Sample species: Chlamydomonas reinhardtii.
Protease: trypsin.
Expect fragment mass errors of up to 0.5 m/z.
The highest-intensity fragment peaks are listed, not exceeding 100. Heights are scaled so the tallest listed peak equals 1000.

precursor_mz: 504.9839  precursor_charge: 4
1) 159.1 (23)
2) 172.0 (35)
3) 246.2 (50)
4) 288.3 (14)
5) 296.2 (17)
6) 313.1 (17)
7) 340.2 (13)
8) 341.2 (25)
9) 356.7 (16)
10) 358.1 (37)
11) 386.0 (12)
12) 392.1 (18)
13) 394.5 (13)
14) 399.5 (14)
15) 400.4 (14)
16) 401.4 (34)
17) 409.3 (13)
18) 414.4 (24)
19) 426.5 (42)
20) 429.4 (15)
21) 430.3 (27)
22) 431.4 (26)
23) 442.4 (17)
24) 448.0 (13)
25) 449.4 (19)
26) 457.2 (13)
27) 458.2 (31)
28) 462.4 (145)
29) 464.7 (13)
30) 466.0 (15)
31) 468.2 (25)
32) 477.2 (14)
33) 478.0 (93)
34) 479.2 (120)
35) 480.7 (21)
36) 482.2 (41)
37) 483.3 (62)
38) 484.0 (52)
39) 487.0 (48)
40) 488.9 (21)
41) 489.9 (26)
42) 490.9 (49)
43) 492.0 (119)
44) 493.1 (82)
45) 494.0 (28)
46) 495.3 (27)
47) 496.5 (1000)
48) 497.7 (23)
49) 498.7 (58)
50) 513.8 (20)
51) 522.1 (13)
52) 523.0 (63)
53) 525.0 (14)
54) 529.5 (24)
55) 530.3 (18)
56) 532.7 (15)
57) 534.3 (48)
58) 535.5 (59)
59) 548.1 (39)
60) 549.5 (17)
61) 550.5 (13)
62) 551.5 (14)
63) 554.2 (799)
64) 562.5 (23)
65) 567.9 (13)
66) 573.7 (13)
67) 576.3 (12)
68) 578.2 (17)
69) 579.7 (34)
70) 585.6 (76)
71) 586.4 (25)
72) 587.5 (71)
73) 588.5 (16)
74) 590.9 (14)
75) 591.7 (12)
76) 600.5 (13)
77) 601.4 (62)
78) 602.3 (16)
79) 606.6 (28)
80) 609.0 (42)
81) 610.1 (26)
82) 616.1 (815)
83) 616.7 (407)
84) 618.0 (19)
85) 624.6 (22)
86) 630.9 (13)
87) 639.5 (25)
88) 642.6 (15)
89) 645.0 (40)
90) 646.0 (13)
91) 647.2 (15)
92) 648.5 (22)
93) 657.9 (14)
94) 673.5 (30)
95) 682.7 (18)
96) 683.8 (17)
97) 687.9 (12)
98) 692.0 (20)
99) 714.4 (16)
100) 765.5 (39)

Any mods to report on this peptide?
Negative.

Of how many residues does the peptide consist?
The peptide has 18 residues.

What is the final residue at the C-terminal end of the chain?
It is lysine (K).

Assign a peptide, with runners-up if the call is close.
1. GNWGKEGDEEKPEGEEVK | 95%

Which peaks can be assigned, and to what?
imm W 159.1 | b_2 172.0 | y_2 246.2 | y_15+++ 554.2 | b_11++ or y_16+++ 616.1

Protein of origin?
Hyaluronan/mRNA-binding protein domain-containing protein (CHLRE_09g393358v5, A8J087), residues 151 to 168.

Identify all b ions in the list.
b2.

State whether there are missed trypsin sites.
Yes, 1: after K5.